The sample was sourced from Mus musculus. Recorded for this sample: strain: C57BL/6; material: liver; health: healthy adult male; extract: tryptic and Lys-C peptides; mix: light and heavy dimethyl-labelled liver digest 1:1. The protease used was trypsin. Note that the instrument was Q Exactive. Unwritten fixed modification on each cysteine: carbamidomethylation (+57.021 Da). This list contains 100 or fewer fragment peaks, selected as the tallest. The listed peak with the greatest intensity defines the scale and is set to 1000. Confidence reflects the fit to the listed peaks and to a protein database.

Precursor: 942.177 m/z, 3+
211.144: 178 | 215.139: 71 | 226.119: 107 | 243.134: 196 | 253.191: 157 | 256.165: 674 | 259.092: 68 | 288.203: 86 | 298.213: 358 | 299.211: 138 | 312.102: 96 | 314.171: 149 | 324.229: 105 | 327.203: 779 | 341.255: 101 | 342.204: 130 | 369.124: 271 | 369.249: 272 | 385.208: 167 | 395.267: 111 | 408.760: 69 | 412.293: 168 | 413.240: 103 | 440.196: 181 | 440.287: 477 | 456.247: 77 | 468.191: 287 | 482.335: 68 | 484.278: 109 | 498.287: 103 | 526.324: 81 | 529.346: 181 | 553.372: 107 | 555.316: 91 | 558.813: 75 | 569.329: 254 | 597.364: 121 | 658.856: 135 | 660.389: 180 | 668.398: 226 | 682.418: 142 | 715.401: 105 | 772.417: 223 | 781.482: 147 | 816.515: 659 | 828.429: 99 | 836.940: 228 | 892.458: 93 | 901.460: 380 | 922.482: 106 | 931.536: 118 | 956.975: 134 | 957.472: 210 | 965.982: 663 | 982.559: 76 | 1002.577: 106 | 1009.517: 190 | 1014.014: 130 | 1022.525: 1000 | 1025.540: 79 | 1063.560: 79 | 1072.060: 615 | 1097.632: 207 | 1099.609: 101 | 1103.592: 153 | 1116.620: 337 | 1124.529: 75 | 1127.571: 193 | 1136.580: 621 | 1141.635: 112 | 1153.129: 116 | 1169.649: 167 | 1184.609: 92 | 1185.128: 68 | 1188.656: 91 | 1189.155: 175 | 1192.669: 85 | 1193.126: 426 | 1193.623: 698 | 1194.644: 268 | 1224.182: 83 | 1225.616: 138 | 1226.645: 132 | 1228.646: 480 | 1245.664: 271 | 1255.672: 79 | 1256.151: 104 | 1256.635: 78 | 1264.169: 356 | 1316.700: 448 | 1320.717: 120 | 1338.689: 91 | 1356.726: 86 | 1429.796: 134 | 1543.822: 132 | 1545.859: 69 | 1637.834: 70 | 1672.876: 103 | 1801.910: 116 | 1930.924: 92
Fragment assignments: y2 +LR at 288.203 | y5 +GAI at 529.346 | y6 +M at 660.389 | y7 +K[Dimethyl] at 816.515 | y7++ at 408.760 | y8 +D at 931.536 | y9 +A at 1002.577 | y10 +N at 1116.620 | y10++ at 558.813 | y11 +E at 1245.664 | y12 +A at 1316.700 | y12++ at 658.856 | y13 +L at 1429.796 | y13++ at 715.401 | y14 +N at 1543.822 | y14++ at 772.417 | y15 +E at 1672.876 | y15++ at 836.940 | y16 +E at 1801.910 | y16++ at 901.460 | y17++ +E at 965.982 | y18++ +L at 1022.525 | y19++ +V at 1072.060 | y20++ +E at 1136.580 | y21++ +L at 1193.126 | y22++ +A at 1228.646 | y23++ +A at 1264.169 | b3 +IAI at 298.213 | b4 +A at 369.249 | b5 +A at 440.287 | b6 +L at 553.372 | b7 +E at 682.418 | b8 +V at 781.482 | y15-NH3++ at 828.429 | y16-H2O++ at 892.458 | y17-H2O++ at 956.975 | y17-NH3++ at 957.472 | y18-NH3++ at 1014.014 | y20-H2O++ at 1127.571 | y21-NH3++ at 1184.609 | a4 at 341.255 | a5 at 412.293 | internal LE-CO at 215.139 | internal LE at 243.134 | internal AIA at 256.165 | internal EE at 259.092 | internal ALE at 314.171 | internal AIAA at 327.203 | internal LEV at 342.204 | internal AALE at 385.208 | internal ALEV at 413.240 | y21++ iso1 at 1193.623
Match: IAIAALEVLEEENLAENADK[Dimethyl]MGAILR
Certainty: very likely
PTMs: dimethylation on K20
Chemical formula: C123H210N32O41S
Theoretical neutral mass: 2823.5052 Da
Bond coverage: 20 of 25
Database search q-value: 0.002
Species: Mus musculus
Order not shown by the fragments: I1-I3, G22-I24, L25-R26